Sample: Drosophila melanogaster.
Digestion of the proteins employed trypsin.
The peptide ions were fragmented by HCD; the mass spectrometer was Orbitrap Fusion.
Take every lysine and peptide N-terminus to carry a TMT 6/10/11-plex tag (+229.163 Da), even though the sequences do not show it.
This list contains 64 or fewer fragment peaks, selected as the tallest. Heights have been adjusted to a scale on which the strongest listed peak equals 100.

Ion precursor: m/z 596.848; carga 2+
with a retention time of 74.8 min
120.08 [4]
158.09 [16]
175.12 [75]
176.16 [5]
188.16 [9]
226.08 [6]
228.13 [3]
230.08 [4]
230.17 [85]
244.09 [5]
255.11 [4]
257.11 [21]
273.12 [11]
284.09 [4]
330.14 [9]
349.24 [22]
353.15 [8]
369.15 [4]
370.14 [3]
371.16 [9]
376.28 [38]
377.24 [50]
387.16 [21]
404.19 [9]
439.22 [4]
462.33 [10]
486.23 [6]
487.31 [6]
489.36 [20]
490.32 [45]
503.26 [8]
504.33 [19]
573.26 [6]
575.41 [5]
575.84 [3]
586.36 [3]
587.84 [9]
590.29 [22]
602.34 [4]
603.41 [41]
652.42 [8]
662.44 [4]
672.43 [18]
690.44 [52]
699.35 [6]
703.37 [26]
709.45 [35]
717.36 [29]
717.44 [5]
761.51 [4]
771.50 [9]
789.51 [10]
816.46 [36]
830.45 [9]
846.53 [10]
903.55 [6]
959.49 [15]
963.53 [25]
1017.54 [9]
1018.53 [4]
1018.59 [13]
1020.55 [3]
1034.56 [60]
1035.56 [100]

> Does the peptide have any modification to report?
None to report.

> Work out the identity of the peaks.
175.12 (y1) | 404.19 (y4) | 503.26 (y5) | 590.29 (y6) | 703.37 (y7) | 816.46 (y8) | 377.24 (b1) | 490.32 (b2) | 603.41 (b3) | 690.44 (b4) | 789.51 (b5) | 846.53 (b6) | 903.55 (b7) | 1018.59 (b8) | 158.09 (y1-NH3) | 273.12 (y2-NH3) | 330.14 (y3-NH3) | 387.16 (y4-NH3) | 486.23 (y5-NH3) | 573.26 (y6-NH3) | 672.43 (b4-H2O) | 771.50 (b5-H2O) | 349.24 (a1) | 462.33 (a2) | 575.41 (a3) | 662.44 (a4) | 761.51 (a5) | 587.84 (prec-H2O++) | 230.08 (int(GGD)) | 120.08 (imm. F) | 230.17 (intact tag)

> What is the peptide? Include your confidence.
- FLLSVGGDR (0.99)

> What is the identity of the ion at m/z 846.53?
The peak at m/z 846.53 is the ion b6, which here means the first 6 residues (FLLSVG), charge 1+.